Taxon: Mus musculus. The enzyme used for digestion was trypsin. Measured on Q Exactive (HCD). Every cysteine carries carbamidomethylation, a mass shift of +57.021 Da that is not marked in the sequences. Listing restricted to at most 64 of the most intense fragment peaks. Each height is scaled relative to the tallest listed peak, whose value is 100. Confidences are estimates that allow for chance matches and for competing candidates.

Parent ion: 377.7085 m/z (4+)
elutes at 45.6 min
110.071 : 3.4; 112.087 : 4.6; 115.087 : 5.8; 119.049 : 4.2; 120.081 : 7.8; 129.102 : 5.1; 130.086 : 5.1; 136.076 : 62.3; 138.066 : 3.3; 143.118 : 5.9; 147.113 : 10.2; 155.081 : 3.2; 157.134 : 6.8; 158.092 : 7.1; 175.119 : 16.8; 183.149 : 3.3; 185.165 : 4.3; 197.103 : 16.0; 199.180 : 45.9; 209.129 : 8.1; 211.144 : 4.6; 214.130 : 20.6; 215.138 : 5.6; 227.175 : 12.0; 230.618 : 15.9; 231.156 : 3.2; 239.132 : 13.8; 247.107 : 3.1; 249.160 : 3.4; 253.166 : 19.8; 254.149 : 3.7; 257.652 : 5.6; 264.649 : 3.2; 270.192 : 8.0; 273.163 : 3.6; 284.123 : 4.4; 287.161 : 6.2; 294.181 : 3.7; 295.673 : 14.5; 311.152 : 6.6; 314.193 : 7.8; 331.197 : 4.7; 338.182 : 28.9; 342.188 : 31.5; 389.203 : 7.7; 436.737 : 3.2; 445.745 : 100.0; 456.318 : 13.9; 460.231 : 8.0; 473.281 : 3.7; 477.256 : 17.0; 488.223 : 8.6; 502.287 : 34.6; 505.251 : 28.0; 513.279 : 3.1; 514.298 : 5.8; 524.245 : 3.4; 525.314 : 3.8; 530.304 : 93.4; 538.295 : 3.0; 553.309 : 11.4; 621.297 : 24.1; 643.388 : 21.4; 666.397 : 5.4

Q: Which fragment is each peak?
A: y1 = 175.12, y2 = 338.18, y4 = 524.25, y5 = 621.30, y5 2+ = 311.15, y6 2+ = 389.20, y7 2+ = 445.75, y8 2+ = 502.29, b2 = 214.13, b3 = 342.19, b4 = 505.25, y1-NH3 = 158.09, y7-H2O 2+ = 436.74, b2-NH3 = 197.10, b4-NH3 = 488.22, a3 = 314.19, a4 = 477.26, int(PG) = 155.08, int(LL-CO) = 199.18, int(LL) = 227.18, int(LR) = 270.19, int(PGE) = 284.12, immonium R-NH3 = 112.09, immonium Y = 136.08

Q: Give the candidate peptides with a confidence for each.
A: GRQYLLRPGEYR (firm)

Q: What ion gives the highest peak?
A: m/z 445.745 is assigned as y7 2+, that is, the last 7 residues (LRPGEYR), charge 2+.

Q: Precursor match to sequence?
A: Calculation gives m/z 377.7087, hence an error of -0.4 ppm.

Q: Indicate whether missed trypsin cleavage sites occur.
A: 1 found, after R2.